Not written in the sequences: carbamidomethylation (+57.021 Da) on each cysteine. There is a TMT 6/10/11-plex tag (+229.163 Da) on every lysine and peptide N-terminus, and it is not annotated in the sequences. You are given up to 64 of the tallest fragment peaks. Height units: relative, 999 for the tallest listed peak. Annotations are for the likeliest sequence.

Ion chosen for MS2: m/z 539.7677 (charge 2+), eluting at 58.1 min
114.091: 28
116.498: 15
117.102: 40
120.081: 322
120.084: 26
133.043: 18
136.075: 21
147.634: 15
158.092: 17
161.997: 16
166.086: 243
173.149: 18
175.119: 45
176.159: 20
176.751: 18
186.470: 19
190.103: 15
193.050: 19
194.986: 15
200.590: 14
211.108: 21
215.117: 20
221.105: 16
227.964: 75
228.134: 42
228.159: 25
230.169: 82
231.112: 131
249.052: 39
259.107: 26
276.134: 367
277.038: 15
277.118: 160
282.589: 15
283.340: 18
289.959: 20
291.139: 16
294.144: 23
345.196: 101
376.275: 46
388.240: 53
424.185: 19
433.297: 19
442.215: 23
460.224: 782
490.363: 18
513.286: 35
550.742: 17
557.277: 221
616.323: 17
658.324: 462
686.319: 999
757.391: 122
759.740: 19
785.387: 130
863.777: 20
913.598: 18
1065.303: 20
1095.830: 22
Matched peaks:
- 166.086: y1 +F
- 294.144: y2 +Q
- 345.196: b1 +D
- 460.224: b2 +D
- 557.277: b3 +P
- 686.319: b4 +E
- 785.387: b5 +V
- 276.134: y2-H2O
- 277.118: y2-NH3
- 442.215: b2-H2O
- 658.324: a4
- 757.391: a5
- 228.134: int. VQ
- 120.081: immonium F
- 230.169: whole tag
Rank 1: DDPEVQF
Chance of being right: 0.99
Other candidates: none
Calculated mass: 1077.5181 Da
Explained intensity: 78%
Backbone bonds with an ion: 6 of 6
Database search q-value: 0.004
Precursor neutral mass: 1077.521 Da
Stretches of unproven order: none

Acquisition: Sample organism: Drosophila melanogaster. The peptides result from digestion with trypsin. Measured on Orbitrap Fusion (HCD).